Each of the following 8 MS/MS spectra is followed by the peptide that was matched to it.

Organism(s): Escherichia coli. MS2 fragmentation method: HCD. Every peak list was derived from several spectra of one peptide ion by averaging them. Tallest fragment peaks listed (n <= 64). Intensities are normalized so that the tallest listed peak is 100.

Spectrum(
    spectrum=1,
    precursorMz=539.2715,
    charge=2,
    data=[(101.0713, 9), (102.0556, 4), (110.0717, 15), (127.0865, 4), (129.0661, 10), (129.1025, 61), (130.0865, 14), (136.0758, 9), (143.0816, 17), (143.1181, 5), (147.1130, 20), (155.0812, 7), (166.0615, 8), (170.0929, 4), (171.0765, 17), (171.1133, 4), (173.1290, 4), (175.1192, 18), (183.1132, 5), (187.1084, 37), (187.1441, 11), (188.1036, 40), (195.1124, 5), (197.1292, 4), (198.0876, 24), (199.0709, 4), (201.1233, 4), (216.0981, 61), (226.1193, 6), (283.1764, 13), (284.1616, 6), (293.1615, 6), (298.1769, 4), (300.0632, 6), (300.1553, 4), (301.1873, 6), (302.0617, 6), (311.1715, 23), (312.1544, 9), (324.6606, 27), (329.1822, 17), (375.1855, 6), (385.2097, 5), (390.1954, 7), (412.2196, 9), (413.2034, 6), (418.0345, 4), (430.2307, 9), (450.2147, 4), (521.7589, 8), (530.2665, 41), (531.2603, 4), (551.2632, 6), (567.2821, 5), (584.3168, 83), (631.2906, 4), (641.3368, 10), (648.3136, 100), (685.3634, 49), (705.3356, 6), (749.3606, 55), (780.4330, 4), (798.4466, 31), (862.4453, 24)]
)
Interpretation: NTLTPTQM(ox)R (0.99)
Calculated mass: 1076.5284 Da | Share of listed intensity explained: 65% | Backbone bonds with an ion: 6 of 8 | Protein's organism: Escherichia coli | Order taken from the database: N1-T2, Q7-M8
Annotation: y(1) 175.1192, y(3) 450.2147, y(4) 551.2632, y(5) 648.3136, y(5) 2+ 324.6606, y(6) 749.3606, y(6) 2+ 375.1855, y(7) 862.4453, b(2) 216.0981, b(3) 329.1822, b(4) 430.2307, y(5)-CH4SO 584.3168, y(5)-NH3 631.2906, y(6)-CH4SO 685.3634, y(7)-CH4SO 798.4466, b(2)-H2O 198.0876, b(2)-NH3 199.0709, b(3)-H2O 311.1715, b(3)-NH3 312.1544, b(4)-H2O 412.2196, b(4)-NH3 413.2034, a(2) 188.1036, a(3) 301.1873, p-H2O 2+ 530.2665, internal-TPT 300.1553, Q immonium 101.0713

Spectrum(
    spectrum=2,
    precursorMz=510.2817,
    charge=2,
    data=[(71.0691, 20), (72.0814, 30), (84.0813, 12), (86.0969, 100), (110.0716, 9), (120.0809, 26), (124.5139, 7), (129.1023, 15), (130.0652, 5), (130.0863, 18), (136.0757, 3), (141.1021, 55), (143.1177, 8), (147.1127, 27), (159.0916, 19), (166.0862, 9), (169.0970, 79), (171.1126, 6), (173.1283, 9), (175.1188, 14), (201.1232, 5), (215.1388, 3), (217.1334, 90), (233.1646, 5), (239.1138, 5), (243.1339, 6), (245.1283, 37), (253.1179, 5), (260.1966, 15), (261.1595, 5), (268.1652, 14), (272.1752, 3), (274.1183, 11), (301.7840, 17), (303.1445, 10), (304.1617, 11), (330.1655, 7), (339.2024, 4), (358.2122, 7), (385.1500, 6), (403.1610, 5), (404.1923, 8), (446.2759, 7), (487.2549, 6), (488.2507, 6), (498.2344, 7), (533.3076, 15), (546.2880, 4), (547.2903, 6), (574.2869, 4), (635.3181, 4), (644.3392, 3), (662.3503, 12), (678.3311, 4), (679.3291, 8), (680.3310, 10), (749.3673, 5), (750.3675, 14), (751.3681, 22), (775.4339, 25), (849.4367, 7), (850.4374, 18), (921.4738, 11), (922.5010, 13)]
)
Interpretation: PFLESWIK (0.99)
Calculated mass: 1018.5488 Da | Share of listed intensity explained: 53% | Backbone bonds with an ion: 7 of 7 | Protein's organism: Escherichia coli | Order taken from the database: none
Annotation: y(1) 147.1127, y(2) 260.1966, y(3) 446.2759, y(4) 533.3076, y(5) 662.3503, y(6) 775.4339, y(7) 922.5010, b(2) 245.1283, b(3) 358.2122, b(4) 487.2549, b(5) 574.2869, y(1)-H2O 129.1023, y(1)-NH3 130.0863, y(5)-H2O 644.3392, a(2) 217.1334, a(5) 546.2880, internal-LE-CO 215.1388, internal-FL-CO 233.1646, internal-LE 243.1339, internal-FL 261.1595, internal-SW 274.1183, internal-LES 330.1655, internal-ESW-H2O 385.1500, internal-ESW 403.1610, K-NH3 immonium 84.0813, L/I immonium 86.0969, F immonium 120.0809, W immonium 159.0916

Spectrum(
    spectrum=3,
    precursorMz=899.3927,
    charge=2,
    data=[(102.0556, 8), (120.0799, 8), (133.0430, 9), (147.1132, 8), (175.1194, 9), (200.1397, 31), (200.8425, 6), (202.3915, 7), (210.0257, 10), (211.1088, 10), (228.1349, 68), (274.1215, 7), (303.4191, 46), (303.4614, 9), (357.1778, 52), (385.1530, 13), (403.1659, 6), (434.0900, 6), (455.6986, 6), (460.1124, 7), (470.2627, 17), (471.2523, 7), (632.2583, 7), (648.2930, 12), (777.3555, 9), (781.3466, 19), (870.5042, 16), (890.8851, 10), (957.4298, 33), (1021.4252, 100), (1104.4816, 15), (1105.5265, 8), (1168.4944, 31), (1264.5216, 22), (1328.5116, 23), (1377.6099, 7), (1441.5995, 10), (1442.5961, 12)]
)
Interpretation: NLELC(cam)FPEM(ox)SEQER (0.99)
Calculated mass: 1796.7709 Da | Share of listed intensity explained: 76% | Backbone bonds with an ion: 7 of 13 | Protein's organism: Escherichia coli | Order taken from the database: N1-L2, P7-M9, S10-E13
Annotation: y(1) 175.1194, y(5) 648.2930, y(8) 1021.4252, y(9) 1168.4944, y(10) 1328.5116, y(11) 1441.5995, b(2) 228.1349, b(3) 357.1778, b(4) 470.2627, b(6) 777.3555, y(8)-CH4SO 957.4298, y(9)-CH4SO 1104.4816, y(10)-CH4SO 1264.5216, y(11)-CH4SO 1377.6099, b(2)-NH3 211.1088, a(2) 200.1397, p-NH3 2+ 890.8851, internal-LC(cam) 274.1215, internal-ELC(cam)-H2O 385.1530, internal-ELC(cam) 403.1659, E immonium 102.0556, F immonium 120.0799, C(cam) immonium 133.0430, y(11) iso1 1442.5961

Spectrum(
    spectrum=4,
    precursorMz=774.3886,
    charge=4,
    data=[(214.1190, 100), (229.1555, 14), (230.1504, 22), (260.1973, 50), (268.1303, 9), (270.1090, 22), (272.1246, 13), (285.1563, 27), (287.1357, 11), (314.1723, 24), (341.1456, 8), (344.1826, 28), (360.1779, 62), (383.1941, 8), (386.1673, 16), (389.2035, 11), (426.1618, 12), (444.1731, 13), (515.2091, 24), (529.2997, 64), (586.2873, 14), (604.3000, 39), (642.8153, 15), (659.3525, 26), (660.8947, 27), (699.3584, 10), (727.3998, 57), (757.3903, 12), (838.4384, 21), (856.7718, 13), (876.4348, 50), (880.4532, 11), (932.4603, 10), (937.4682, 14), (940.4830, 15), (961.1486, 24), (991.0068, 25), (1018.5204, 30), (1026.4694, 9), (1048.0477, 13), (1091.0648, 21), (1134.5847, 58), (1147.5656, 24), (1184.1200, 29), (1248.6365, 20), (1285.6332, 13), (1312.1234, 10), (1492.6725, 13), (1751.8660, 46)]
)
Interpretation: NVAGDAAEVSSITKPGAEIHEYQPTPGDIK (0.99)
Calculated mass: 3093.5255 Da | Share of listed intensity explained: 67% | Backbone bonds with an ion: 16 of 29 | Order taken from the database: N1-V2, G4-A7, S11-I12, P15-E18, Y22-Q23, P24-T25, P26-D28, I29-K30
Annotation: y(2) 260.1973, y(5) 529.2997, y(7) 727.3998, y(9) 1018.5204, y(10) 1147.5656, y(11) 2+ 642.8153, y(12) 2+ 699.3584, y(16) 1751.8660, y(16) 2+ 876.4348, y(17) 2+ 940.4830, y(18) 2+ 991.0068, y(20) 2+ 1091.0648, y(21) 2+ 1134.5847, y(22) 2+ 1184.1200, y(23) 2+ 1248.6365, y(27) 3+ 937.4682, y(28) 3+ 961.1486, b(2) 214.1190, b(3) 285.1563, y(8)-NH3 838.4384, b(3)-NH3 268.1303, internal-TK 230.1504, internal-PGD 270.1090, internal-AAE 272.1246, internal-AEI 314.1723, internal-PGDI 383.1941, internal-SSIT 389.2035

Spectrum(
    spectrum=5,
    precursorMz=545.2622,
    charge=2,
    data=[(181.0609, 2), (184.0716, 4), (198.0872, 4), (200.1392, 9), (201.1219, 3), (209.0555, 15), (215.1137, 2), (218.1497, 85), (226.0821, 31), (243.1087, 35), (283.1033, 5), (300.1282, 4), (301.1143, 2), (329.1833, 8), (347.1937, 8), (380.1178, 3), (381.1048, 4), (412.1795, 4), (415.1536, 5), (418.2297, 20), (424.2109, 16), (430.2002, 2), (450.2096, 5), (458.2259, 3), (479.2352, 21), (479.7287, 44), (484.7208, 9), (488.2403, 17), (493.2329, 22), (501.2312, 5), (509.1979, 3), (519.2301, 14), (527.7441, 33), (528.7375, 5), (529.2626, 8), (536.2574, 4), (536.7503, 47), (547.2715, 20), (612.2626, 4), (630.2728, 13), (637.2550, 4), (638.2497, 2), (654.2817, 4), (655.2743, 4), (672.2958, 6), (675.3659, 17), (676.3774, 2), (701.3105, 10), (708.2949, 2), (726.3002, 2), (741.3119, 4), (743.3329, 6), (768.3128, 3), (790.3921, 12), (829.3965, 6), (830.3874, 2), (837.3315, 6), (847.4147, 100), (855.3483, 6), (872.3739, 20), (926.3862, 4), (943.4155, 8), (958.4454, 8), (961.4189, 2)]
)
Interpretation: NQGDKEAEAK (0.99)
Calculated mass: 1088.5098 Da | Share of listed intensity explained: 77% | Backbone bonds with an ion: 9 of 9 | Protein's organism: Escherichia coli | Order taken from the database: none
Annotation: y(2) 218.1497, y(3) 347.1937, y(4) 418.2297, y(5) 547.2715, y(6) 675.3659, y(7) 790.3921, y(8) 847.4147, y(8) 2+ 424.2109, y(9) 2+ 488.2403, b(2) 243.1087, b(3) 300.1282, b(4) 415.1536, b(6) 672.2958, b(7) 743.3329, b(8) 872.3739, b(9) 943.4155, y(2)-H2O 200.1392, y(2)-NH3 201.1219, y(3)-H2O 329.1833, y(5)-H2O 529.2626, y(8)-H2O 829.3965, y(8)-NH3 830.3874, y(9)-NH3 958.4454, y(9)-H2O 2+ 479.2352, y(9)-NH3 2+ 479.7287, b(2)-NH3 226.0821, b(3)-NH3 283.1033, b(6)-H2O 654.2817, b(6)-NH3 655.2743, b(7)-NH3 726.3002, b(8)-NH3 855.3483, b(9)-NH3 926.3862, a(2) 215.1137, p-H2O 2+ 536.2574, p-NH3 2+ 536.7503, internal-QGD 301.1143, internal-KEAE 458.2259, y(6) iso1 676.3774

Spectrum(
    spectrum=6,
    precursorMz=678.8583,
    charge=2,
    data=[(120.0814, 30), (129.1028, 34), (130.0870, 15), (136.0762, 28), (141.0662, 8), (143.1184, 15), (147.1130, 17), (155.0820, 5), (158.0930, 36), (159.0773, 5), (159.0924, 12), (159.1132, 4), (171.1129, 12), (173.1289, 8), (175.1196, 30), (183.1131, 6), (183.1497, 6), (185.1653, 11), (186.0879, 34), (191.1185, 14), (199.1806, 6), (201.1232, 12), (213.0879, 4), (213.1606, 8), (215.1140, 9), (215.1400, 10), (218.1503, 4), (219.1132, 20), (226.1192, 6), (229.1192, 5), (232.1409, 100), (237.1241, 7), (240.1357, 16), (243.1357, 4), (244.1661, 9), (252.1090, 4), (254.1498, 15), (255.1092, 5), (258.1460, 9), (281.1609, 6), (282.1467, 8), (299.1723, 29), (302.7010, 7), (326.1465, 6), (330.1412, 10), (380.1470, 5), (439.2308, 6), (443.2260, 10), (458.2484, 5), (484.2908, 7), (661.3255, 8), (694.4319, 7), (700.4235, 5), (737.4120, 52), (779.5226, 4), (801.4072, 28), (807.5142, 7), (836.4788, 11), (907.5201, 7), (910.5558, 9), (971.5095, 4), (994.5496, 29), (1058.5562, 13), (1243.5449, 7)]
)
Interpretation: NAISAVPVM(ox)PWR (0.99)
Calculated mass: 1355.7020 Da | Share of listed intensity explained: 39% | Backbone bonds with an ion: 6 of 11 | Protein's organism: Escherichia coli | Order taken from the database: N1-A2, A5-V6, P7-M9, P10-W11
Annotation: y(1) 175.1196, y(3) 458.2484, y(6) 801.4072, y(8) 971.5095, y(9) 1058.5562, b(2) 186.0879, b(3) 299.1723, y(6)-CH4SO 737.4120, y(7)-CH4SO 836.4788, y(8)-CH4SO 907.5201, y(9)-CH4SO 994.5496, b(3)-H2O 281.1609, b(3)-NH3 282.1467, b(5)-H2O 439.2308, a(2) 158.0930, internal-SAV-H2O 240.1357, internal-SAV 258.1460, W immonium 159.0924

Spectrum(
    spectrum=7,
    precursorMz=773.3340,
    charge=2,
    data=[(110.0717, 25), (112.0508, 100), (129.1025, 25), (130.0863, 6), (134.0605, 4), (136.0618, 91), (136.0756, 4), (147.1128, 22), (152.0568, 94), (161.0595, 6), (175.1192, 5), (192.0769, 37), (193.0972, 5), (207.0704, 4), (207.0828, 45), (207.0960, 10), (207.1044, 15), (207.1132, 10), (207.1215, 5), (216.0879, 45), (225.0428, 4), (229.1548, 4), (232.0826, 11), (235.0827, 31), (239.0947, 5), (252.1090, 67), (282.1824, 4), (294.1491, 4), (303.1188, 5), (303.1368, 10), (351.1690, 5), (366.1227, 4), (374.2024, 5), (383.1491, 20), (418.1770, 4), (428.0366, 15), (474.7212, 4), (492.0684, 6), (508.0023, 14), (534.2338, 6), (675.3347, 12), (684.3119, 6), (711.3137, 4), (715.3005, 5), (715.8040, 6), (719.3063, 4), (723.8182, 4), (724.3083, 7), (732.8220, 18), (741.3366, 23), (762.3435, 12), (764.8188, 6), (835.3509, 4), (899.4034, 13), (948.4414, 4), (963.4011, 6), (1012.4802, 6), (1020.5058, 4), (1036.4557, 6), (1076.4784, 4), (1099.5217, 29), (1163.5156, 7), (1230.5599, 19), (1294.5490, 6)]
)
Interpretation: NHMSLHDLC(cam)SGM(ox)K (0.99)
Calculated mass: 1544.6534 Da | Share of listed intensity explained: 37% | Backbone bonds with an ion: 9 of 12 | Protein's organism: Escherichia coli | Order taken from the database: N1-H2, H6-D7, C9-S10
Annotation: y(1) 147.1128, y(2) 294.1491, y(3) 351.1690, y(6) 711.3137, y(8) 963.4011, y(9) 1076.4784, y(10) 1163.5156, y(11) 1294.5490, b(2) 252.1090, b(3) 383.1491, b(7) 835.3509, b(7) 2+ 418.1770, b(8) 948.4414, b(8) 2+ 474.7212, y(1)-H2O 129.1025, y(1)-NH3 130.0863, y(4)-CH4SO 374.2024, y(5)-CH4SO 534.2338, y(7)-CH4SO 762.3435, y(8)-CH4SO 899.4034, y(9)-CH4SO 1012.4802, y(10)-CH4SO 1099.5217, y(11)-CH4SO 1230.5599, b(2)-NH3 235.0827, b(3)-NH3 366.1227, p-CH4SO 2+ 741.3366, p-NH3 2+ 764.8188, H immonium 110.0717

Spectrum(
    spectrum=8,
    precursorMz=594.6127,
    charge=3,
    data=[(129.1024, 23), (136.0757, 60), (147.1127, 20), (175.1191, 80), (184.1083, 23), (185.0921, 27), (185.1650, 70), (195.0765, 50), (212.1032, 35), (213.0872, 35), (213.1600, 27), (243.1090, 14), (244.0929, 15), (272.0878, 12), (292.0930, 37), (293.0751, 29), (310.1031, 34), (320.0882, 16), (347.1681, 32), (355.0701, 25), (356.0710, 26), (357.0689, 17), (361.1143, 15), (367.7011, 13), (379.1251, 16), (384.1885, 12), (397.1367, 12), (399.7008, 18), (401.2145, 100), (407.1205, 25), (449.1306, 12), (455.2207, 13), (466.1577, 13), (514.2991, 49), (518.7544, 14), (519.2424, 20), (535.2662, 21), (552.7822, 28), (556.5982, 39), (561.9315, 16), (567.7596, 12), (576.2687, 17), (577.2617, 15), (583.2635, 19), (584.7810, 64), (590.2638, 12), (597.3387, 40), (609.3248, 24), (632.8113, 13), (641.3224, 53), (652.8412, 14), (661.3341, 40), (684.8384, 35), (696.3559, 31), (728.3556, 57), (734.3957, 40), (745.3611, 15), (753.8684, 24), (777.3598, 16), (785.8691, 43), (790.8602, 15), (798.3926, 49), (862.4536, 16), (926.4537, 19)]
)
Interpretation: NPDSSLNQQHM(ox)LPER (0.99)
Calculated mass: 1780.8162 Da | Share of listed intensity explained: 66% | Backbone bonds with an ion: 12 of 14 | Protein's organism: Escherichia coli | Order taken from the database: N7-Q8, P13-E14
Annotation: y(1) 175.1191, y(3) 401.2145, y(4) 514.2991, y(5) 661.3341, y(6) 798.3926, y(6) 2+ 399.7008, y(7) 926.4537, y(9) 2+ 584.7810, y(10) 2+ 641.3224, y(11) 2+ 684.8384, y(12) 2+ 728.3556, y(13) 2+ 785.8691, y(14) 3+ 556.5982, b(2) 212.1032, y(3)-NH3 384.1885, y(5)-CH4SO 597.3387, y(6)-CH4SO 734.3957, y(6)-CH4SO 2+ 367.7011, y(7)-CH4SO 862.4536, y(7)-NH3 2+ 455.2207, y(8)-H2O 2+ 518.7544, y(8)-NH3 2+ 519.2424, y(9)-CH4SO 2+ 552.7822, y(9)-NH3 2+ 576.2687, y(10)-CH4SO 2+ 609.3248, y(10)-NH3 2+ 632.8113, y(11)-CH4SO 2+ 652.8412, y(12)-CH4SO 2+ 696.3559, y(13)-CH4SO 2+ 753.8684, y(13)-NH3 2+ 777.3598, b(2)-NH3 195.0765, b(3)-NH3 310.1031, b(4)-NH3 397.1367, a(2) 184.1083, internal-PD-CO 185.0921, internal-PD 213.0872, internal-NQ 243.1090